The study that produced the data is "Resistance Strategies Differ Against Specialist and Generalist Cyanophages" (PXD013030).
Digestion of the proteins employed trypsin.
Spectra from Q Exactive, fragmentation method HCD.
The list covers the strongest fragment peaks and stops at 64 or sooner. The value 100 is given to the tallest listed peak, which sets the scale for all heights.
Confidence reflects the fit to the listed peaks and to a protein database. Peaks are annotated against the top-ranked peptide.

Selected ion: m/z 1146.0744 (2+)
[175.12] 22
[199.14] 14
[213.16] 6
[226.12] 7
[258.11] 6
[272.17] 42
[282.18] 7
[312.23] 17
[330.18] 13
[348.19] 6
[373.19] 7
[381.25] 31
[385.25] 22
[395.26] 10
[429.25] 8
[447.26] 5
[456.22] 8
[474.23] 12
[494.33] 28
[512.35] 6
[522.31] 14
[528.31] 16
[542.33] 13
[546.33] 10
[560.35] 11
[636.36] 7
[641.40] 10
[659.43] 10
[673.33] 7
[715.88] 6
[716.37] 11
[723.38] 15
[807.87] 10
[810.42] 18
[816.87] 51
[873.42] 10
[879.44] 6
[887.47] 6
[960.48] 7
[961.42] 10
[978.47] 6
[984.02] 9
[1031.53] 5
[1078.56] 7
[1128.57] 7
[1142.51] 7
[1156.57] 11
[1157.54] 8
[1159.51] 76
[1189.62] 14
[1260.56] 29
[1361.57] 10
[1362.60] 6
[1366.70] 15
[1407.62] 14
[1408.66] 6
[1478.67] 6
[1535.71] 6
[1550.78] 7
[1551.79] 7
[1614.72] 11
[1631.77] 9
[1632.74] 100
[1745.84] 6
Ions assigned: 175.12 = y1 | 199.14 = b2 | 213.16 = int(VL) | 226.12 = int(PGA) | 272.17 = y2 | 312.23 = b3 | 330.18 = int(LFS-H2O) | 348.19 = int(LFS) | 373.19 = int(PGAF) | 385.25 = y3 | 447.26 = int(VLFS) | 474.23 = int(PGAFT) | 522.31 = y4 | 528.31 = b5-H2O | 546.33 = b5 | 636.36 = y5 | 641.40 = b6-H2O | 723.38 = y6 | 807.87 = y15-H2O 2+ | 810.42 = y7 | 816.87 = y15 2+ | 873.42 = y16 2+ | 961.42 = y8 | 1159.51 = y10 | 1260.56 = y11 | 1407.62 = y12 | 1478.67 = y13 | 1614.72 = y15-H2O | 1632.74 = y15 | 1745.84 = y16
Best hit: VVLFSLPGAFTPTC[+47.9847]SSNHLPR, 0.90
Modifications: trioxidation on C14
Calculated monoisotopic mass: 2290.1416 Da
Explained intensity: 65%
Stretches of unproven order: F4-S5, P7-G8, P12-T13